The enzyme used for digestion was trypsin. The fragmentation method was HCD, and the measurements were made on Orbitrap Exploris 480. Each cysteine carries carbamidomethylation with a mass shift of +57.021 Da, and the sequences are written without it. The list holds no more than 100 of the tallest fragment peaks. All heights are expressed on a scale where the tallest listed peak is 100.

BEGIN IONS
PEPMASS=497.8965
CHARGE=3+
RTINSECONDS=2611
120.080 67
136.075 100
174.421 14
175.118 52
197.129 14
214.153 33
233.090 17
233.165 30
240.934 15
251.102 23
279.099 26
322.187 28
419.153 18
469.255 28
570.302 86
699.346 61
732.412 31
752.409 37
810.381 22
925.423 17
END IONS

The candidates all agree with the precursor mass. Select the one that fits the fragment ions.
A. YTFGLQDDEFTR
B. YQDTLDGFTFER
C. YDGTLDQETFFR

C, namely YDGTLDQETFFR. b and y ions matched in the spectrum: 1 for A, 2 for B and 6 for C.

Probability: 0.99
Assigned peaks: {"175.12": "y1", "322.19": "y2", "469.26": "y3", "570.30": "y4", "699.35": "y5", "279.10": "b2", "810.38": "y6-NH3", "419.15": "b4-H2O", "251.10": "a2", "120.08": "immonium F", "136.08": "immonium Y"}